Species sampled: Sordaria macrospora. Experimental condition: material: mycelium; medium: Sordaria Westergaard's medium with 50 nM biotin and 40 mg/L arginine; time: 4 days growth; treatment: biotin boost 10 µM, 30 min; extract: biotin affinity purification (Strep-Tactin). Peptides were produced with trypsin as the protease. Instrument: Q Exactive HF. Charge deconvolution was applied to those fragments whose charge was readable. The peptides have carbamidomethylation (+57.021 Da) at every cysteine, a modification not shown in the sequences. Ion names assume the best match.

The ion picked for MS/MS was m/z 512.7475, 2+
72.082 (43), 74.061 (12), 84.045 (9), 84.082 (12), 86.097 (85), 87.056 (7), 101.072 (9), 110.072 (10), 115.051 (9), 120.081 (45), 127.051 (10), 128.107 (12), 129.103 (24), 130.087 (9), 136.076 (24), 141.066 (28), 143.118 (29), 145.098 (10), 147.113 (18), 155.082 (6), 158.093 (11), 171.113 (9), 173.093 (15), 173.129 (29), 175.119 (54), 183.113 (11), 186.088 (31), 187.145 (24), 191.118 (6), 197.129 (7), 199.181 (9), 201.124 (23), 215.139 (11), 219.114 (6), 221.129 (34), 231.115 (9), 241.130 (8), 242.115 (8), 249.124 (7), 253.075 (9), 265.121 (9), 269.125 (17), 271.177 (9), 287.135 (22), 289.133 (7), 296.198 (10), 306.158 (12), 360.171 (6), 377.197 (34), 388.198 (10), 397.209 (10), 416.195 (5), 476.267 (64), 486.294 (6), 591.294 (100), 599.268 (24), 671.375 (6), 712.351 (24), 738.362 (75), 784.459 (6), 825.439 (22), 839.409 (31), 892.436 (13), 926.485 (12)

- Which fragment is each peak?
  y(1) +R at 175.119, y(2) +M at 306.158, y(3) +A at 377.197, y(4) +V at 476.267, y(5) +D at 591.294, y(6) +F at 738.362, y(7) +T at 839.409, b(2) +GG at 115.051, b(3) +A at 186.088, b(4) +T at 287.135, y(2)-NH3 at 289.133, y(3)-NH3 at 360.171, y(8)-H2O at 892.436, b(4)-H2O at 269.125, b(5)-H2O at 416.195, a(2) at 87.056, a(3) at 158.093, internal VA-CO at 143.118, internal AT-CO at 145.098, internal AT-H2O at 155.082, internal VA at 171.113, internal AT at 173.093, internal TF-CO at 221.129, internal TF-H2O at 231.115, internal TF at 249.124, V immonium at 72.082, T immonium at 74.061, F immonium at 120.081

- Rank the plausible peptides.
  GGATFDVAMR (prob. 99%)